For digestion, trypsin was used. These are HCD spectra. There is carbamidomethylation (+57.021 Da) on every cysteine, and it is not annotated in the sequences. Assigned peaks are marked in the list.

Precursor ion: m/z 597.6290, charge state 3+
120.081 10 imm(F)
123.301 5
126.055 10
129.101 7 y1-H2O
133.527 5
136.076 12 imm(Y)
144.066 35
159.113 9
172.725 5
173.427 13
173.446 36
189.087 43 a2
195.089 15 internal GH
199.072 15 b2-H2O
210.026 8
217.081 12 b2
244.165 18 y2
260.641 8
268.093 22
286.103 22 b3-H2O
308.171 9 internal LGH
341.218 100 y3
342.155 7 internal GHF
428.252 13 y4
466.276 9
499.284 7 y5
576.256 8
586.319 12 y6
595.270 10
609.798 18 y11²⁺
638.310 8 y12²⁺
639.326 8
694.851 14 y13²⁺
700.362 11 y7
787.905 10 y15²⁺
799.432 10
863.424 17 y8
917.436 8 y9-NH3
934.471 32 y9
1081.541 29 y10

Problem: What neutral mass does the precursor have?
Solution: Mass (neutral) 1789.865 Da, computed as (m/z − 1.00728) × 3.

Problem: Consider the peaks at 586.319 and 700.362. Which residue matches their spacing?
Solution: Observed difference: 114.043. Matching residue: asparagine (N). Residue mass: 114.043.

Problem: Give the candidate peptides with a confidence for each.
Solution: DTSVLGHFAYNSASPPK
Confidence in the match: very high
Other possibilities: none

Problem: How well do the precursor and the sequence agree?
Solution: The m/z calculates to 597.6284, so the error is +0.9 ppm.